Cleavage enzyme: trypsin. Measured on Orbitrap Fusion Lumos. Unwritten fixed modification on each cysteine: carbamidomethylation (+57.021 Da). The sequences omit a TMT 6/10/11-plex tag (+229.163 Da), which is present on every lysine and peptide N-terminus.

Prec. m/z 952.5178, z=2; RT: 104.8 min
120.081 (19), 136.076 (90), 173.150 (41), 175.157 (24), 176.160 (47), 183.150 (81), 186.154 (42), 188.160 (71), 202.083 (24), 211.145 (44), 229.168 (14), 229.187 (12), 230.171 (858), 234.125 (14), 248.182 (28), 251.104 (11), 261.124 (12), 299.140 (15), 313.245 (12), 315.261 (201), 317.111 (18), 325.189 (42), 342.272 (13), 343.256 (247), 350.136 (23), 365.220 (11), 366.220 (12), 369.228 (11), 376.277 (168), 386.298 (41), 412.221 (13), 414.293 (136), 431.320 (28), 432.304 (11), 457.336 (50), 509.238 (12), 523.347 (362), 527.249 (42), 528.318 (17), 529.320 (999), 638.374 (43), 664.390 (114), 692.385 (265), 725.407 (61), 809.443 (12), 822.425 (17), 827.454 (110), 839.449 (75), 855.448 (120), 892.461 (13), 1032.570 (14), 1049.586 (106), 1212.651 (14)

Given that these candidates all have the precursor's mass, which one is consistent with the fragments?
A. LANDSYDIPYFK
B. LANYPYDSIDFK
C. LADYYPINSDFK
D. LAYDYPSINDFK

C, which is LADYYPINSDFK. Matched b and y ion counts: 4 for A, 5 for B, 12 for C and 9 for D.

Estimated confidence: very high, 99%
Fragment ions: {"120.081": "immonium F", "136.076": "immonium Y", "183.150": "int. PI-CO", "202.083": "int. NS", "211.145": "int. PI", "230.171": "intact tag", "261.124": "int. YP", "315.261": "a1", "317.111": "int. NSD", "325.189": "int. PIN", "343.256": "b1", "350.136": "int. ADY", "376.277": "y1", "386.298": "a2", "412.221": "int. PINS", "414.293": "b2", "523.347": "y2", "527.249": "int. PINSD", "529.320": "b3", "638.374": "y3", "664.390": "a4", "692.385": "b4", "725.407": "y4", "822.425": "y5-NH3", "827.454": "a5", "839.449": "y5", "855.448": "b5", "1032.570": "y7-NH3", "1049.586": "y7", "1212.651": "y8"}